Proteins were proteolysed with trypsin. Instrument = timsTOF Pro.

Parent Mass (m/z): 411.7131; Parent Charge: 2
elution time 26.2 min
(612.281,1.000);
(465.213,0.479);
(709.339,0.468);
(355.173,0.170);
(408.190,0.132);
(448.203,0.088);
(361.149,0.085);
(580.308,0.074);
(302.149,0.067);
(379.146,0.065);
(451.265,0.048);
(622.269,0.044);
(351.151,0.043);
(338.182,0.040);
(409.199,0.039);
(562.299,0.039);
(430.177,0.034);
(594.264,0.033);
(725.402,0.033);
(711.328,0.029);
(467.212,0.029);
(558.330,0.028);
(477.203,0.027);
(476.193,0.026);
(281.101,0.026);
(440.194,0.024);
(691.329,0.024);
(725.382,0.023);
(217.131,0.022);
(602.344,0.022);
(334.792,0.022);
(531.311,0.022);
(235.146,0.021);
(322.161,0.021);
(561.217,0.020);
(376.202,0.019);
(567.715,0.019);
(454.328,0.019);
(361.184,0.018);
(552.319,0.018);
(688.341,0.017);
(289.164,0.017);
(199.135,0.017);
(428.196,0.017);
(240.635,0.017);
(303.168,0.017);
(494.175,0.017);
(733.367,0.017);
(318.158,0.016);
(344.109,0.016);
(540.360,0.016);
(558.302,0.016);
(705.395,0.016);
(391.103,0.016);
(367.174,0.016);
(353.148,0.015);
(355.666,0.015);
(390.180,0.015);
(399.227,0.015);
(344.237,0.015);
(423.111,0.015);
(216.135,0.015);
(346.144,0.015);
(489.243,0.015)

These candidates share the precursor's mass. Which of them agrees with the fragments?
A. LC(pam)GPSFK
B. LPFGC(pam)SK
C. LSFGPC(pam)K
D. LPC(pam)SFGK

B

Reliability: 98%
Peak identities: y5 = 612.281, y4 = 465.213, y6 = 709.339, y6²⁺ = 355.173, y3 = 408.190, int PFG = 302.149, int FGC(pam) = 379.146, y5-H2O = 594.264, y6-H2O = 691.329, y3-H2O = 390.180, y2-H2O = 216.135